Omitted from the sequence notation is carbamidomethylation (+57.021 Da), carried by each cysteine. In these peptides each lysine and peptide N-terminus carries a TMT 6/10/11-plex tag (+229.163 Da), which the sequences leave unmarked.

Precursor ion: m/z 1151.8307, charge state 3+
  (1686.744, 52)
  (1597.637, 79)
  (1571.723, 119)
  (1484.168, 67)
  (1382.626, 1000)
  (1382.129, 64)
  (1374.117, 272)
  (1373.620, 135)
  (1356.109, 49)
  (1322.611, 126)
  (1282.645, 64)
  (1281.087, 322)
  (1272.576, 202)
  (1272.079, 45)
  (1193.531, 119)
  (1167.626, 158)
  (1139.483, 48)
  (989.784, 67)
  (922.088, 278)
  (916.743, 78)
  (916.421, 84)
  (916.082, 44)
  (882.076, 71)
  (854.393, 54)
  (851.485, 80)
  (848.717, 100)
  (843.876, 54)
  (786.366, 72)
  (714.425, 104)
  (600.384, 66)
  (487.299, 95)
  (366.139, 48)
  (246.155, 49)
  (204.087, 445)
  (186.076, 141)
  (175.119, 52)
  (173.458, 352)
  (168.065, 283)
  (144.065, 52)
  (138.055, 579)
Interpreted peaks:
175.119  y1 +R
246.155  y2 +A
487.299  y4 +LQ
600.384  y5 +I
714.425  y6 +N
851.485  y7 +H
1167.626  y10 +TTN
1282.645  y11 +D
1571.723  y13 +CE
786.366  y13^2+
1686.744  y14 +D
843.876  y14^2+
138.055  HexNAc fragment oxonium
144.065  HexNAc fragment oxonium
168.065  HexNAc-2H2O oxonium
186.076  HexNAc-H2O oxonium
204.087  HexNAc oxonium
366.139  HexHexNAc oxonium
854.393  Y0^3+
922.088  Y1^3+
989.784  Y2^3+
1281.087  Y0^2+
1382.626  Y1^2+
1484.168  Y2^2+
Suggested sequence: GACN(+892.32)GSVDCEDTTNHNILQAR
Match confidence: 0.90
Chemical formula: C132[13C]4H222N35[15N]O64S2
Mass error: -1.9 ppm
Explained intensity: 70%
Cleavages seen: 10 of 20
Source protein: Zona pellucida-binding protein 2 (ZPBP2, Q6X784)
Protein positions: 218-238
Residues the ladder does not order: G1-V7, C9-E10, T12-N14, L18-Q19

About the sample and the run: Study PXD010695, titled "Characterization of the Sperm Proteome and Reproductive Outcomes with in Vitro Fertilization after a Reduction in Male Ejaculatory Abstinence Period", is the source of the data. In terms of species, the sample is from Homo sapiens. The sample: material: sperm from semen; clinical group: normal. The digestion used trypsin. Setup: Orbitrap Fusion, HCD.